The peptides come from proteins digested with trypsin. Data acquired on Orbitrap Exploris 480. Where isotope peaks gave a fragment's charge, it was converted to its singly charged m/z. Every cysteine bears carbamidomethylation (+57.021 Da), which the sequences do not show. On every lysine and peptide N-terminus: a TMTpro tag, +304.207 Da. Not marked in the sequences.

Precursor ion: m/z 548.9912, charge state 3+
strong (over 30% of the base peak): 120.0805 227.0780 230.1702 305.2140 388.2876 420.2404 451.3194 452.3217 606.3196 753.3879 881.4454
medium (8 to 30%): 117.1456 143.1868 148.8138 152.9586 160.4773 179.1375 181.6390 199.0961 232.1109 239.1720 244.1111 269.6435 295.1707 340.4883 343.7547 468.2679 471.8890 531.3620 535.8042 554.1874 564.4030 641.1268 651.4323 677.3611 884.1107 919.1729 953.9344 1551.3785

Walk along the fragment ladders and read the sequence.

Precursor m/z 548.9912, charge 3+, neutral mass 1643.952 Da.

Starting from water plus a proton (19.018), the y series reads from the C-terminus:
y1 451.3194: +432.3016 = K(+304.21)
y2 564.4030: +113.0836 = L/I
y3 651.4323: +87.0293 = S
Step from the last y ion to MH+: 993.53 = residues not identified by this step

b series, read from the N-terminus, starting from a proton (1.007):
b1 420.2404: +419.2331 = D with the terminal +304.21
b2 606.3196: +186.0792 = W
b3 753.3879: +147.0683 = F
b4 881.4454: +128.0575 = Q

Joining the ladders at b 881.4454 and y 651.4323: 113.09 = L/I

Record: peptide DWFQLSLK, matched; mass 1643.953 Da, calculated. Caveat: nothing in these steps tells L from I.

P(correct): 99%
Fragment assignments: 120.0805 is imm F, 305.2140 is intact tag, 420.2404 is b1, 451.3194 is y1, 564.4030 is y2, 606.3196 is b2, 651.4323 is y3, 753.3879 is b3, 881.4454 is b4